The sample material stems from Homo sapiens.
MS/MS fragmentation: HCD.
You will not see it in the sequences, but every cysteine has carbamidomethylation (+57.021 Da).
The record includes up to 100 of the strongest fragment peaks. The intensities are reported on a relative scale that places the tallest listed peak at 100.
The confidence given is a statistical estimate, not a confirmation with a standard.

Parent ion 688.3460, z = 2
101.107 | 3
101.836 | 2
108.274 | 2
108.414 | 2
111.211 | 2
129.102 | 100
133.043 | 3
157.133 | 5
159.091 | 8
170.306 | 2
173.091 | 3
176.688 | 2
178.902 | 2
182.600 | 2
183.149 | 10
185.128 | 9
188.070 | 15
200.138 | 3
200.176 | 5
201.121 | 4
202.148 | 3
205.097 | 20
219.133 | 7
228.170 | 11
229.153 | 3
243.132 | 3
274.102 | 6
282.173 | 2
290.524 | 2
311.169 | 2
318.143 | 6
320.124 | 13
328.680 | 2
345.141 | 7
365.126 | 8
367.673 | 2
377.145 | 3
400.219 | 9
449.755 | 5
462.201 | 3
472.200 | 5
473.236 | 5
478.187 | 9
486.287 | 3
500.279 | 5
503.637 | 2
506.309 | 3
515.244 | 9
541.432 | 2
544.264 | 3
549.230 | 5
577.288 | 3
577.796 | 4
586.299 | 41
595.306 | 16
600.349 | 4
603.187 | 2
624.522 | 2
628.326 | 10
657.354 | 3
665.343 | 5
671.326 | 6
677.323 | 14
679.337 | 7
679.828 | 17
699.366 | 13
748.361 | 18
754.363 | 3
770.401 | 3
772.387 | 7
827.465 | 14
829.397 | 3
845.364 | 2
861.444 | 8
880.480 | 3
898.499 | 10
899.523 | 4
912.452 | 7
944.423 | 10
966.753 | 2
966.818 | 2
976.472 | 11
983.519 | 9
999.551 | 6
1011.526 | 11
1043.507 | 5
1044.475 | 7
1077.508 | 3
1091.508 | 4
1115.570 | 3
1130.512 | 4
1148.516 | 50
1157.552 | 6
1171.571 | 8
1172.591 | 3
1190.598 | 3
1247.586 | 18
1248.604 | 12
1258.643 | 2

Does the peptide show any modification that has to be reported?
No, nothing to report.

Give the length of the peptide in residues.
13 residues.

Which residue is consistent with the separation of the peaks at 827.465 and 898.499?
The residue mass of alanine (A) is 71.037, which matches the gap of 71.034.

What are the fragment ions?
y1 +W at 205.097 | y2 +D at 320.124 | y3 +G at 377.145 | y4 +T at 478.187 | y5 +A at 549.230 | y6 +K at 677.323 | y7 +A at 748.361 | y8 +I at 861.444 | y9 +D at 976.472 | y10 +D at 1091.508 | y11 +G at 1148.516 | y12 +V at 1247.586 | b2 +KV at 228.170 | b4 +GD at 400.219 | b5 +D at 515.244 | b6 +I at 628.326 | b7 +A at 699.366 | b8 +K at 827.465 | b9 +A at 898.499 | b9(2+) at 449.755 | b10 +T at 999.551 | b10(2+) at 500.279 | b12(2+) +GD at 586.299 | y11-18 at 1130.512 | b9-18 at 880.480 | b12-18(2+) at 577.288 | a1 at 101.107 | a2 at 200.176 | parent-18(2+) at 679.337 | parent-17(2+) at 679.828 | int(IA-28) at 157.133 | int(AT) at 173.091 | int(IA) at 185.128 | int(AK) at 200.138 | int(TGD) at 274.102 | int(ATGD) at 345.141 | immonium W at 159.091

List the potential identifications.
#1 KVGDDIAKATGDW (almost certain)

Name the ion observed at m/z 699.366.
The signal at m/z 699.366 is annotated b7: the first 7 residues (KVGDDIA), charge 1+.